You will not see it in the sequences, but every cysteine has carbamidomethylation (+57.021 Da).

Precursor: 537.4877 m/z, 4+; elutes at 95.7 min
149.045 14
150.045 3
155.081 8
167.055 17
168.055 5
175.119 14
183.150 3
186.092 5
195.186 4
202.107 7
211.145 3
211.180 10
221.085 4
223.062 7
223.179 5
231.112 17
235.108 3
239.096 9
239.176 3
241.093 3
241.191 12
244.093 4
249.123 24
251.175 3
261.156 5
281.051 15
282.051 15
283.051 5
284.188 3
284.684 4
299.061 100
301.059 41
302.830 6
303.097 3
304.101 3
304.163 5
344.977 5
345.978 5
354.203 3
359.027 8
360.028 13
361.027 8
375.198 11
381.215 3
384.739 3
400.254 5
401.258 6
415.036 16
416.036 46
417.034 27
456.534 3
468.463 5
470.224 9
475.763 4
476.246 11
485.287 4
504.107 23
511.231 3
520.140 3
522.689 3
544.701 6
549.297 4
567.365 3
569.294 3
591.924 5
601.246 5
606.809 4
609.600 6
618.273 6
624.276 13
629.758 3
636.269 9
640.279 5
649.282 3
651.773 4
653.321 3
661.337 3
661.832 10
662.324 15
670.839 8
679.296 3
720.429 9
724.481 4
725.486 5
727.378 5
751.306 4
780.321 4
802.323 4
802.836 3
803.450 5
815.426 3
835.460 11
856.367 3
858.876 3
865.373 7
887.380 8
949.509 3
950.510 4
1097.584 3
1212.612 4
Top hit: EFPGLSDVTIAEVDCTAER and a calcium ion in place of two protons (+37.947 Da), position not fixed by the fragments (possible)
Ion assignments: 175.119: y1; 249.123: a2; 304.163: y2; 375.198: y3; 468.463: y17^4; 476.246: y4; 544.701: y9^2; 601.246: y10^2; 618.273: y5-H2O; 636.269: y5; 651.773: y11^2; 751.306: y6; 802.323: y14^2; 858.876: y15^2; 887.380: y16^2

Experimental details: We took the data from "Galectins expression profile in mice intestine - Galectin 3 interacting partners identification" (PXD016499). The sample was obtained from Mus musculus. Conditions of this sample: strain: C57BL/6; material: jejunum enterocytes. Proteolysis: trypsin. Fragmentation: HCD.